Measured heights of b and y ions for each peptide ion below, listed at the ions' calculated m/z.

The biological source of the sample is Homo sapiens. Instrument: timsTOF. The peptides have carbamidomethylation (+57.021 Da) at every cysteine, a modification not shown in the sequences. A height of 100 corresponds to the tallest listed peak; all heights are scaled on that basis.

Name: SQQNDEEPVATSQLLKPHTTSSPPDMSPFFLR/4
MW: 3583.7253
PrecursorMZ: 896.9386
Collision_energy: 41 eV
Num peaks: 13
344.1565 58 b3+
449.2362 61 y7++
458.1994 74 b4+
555.2761 86 y9++
603.8024 68 y10++
679.3926 54 y5+
831.3115 94 b7+
897.4651 12 y7+
1027.4327 67 b9+
1086.0696 72 y19++
1109.5448 64 y9+
1150.0988 12 y20++
1575.7379 100 b29++

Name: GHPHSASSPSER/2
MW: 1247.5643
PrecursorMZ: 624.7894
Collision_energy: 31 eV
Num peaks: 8
195.0876 49 b2+
575.2784 54 y5+
587.2685 100 b6+
662.3104 58 y6+
733.3475 9 y7+
820.3795 88 y8+
945.4173 70 b10+
1054.4912 68 y10+

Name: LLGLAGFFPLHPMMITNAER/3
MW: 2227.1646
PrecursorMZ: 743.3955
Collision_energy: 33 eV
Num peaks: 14
284.1969 43 b3+
397.2809 100 b4+
468.3181 86 b5+
531.7571 18 y9++
600.2866 69 y10++
703.3734 59 y6+
705.3550 98 y12++
778.8892 42 y13++
852.4235 71 y14++
880.9342 57 y15++
916.4528 67 y16++
1001.5055 98 y18++
1058.0475 80 y19++
1062.5071 60 y9+

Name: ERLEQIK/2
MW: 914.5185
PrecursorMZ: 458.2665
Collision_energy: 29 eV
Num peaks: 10
260.1969 11 y2+
286.1510 14 b2+
388.2554 10 y3+
399.2350 8 b3+
517.2980 4 y4+
528.2776 100 b4+
630.3821 10 y5+
656.3362 96 b5+
769.4203 30 b6+
786.4832 10 y6+

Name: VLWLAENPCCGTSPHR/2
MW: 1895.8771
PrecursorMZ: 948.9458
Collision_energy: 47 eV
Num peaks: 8
399.2391 62 b3+
496.2627 69 y4+
512.3231 59 b4+
654.3318 80 y6+
712.4028 77 b6+
814.3624 100 y7+
1071.4458 37 y9+
1185.4888 77 y10+

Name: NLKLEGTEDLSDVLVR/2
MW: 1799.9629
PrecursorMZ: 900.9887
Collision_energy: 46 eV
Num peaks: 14
356.2292 72 b3+
469.3133 57 b4+
486.3398 26 y4+
598.3559 60 b5+
655.3774 30 b6+
688.3988 80 y6+
756.4250 49 b7+
801.4828 53 y7+
1000.4946 51 b9+
1045.5524 97 y9+
1113.5786 95 b10+
1146.6001 36 y10+
1332.6642 69 y12+
1445.7482 100 y13+

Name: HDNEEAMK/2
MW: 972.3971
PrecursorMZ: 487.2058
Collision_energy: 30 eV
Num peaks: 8
278.1533 77 y2+
349.1904 94 y3+
496.1786 51 b4+
625.2213 100 b5+
696.2584 54 b6+
721.3185 76 y6+
827.2988 52 b7+
836.3455 10 y7+

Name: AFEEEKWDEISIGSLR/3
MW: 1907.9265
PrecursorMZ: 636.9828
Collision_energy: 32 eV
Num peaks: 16
288.2030 38 y2+
432.2565 29 y4+
518.2245 60 b8++
545.3406 7 y5+
606.2406 28 b5+
632.3726 100 y6+
652.3539 75 y11++
682.8039 53 b11++
734.3356 38 b6+
745.4567 24 y7+
781.3965 27 y13++
845.9178 76 y14++
874.4993 50 y8+
920.4149 22 b7+
989.5262 52 y9+
1164.4844 13 b9+

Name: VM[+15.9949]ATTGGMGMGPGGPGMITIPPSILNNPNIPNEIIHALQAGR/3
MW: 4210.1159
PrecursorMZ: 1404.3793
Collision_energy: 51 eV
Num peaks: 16
431.2361 28 y4+
615.3573 50 y6+
752.4162 24 y7+
765.3270 72 b8+
821.9548 100 y15++
935.9977 25 y17++
953.3889 72 b10+
992.5398 63 y18++
1010.4104 17 b11+
1049.0818 48 y19++
1141.1243 69 y21++
1189.6506 44 y22++
1246.1926 32 y23++
1318.7227 28 y12+
1506.6208 17 b17+
1629.8744 15 y32++

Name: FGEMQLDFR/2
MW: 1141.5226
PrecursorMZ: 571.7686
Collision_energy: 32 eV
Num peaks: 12
205.0972 5 b2+
322.1874 43 y2+
334.1397 48 b3+
437.2143 28 y3+
465.1802 12 b4+
550.2984 82 y4+
593.2388 26 b5+
678.3569 73 y5+
706.3229 37 b6+
809.3975 100 y6+
938.4400 27 y7+
995.4615 60 y8+

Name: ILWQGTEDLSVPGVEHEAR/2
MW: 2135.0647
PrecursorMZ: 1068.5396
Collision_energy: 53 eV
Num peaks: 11
375.1987 53 y3+
413.2547 100 b3+
512.2576 57 y4+
541.3133 46 b4+
641.3002 52 y5+
828.4250 54 b7+
894.4428 63 y8+
943.4520 76 b8+
993.5112 7 y9+
1193.6273 55 y11+
1595.7660 46 y15+

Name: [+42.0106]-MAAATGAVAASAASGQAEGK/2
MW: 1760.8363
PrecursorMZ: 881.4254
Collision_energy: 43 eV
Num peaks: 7
545.2388 74 b6+
616.2759 22 b7+
676.3260 9 y7+
747.3632 85 y8+
818.4003 88 y9+
1146.5750 48 y13+
1429.6740 100 b17+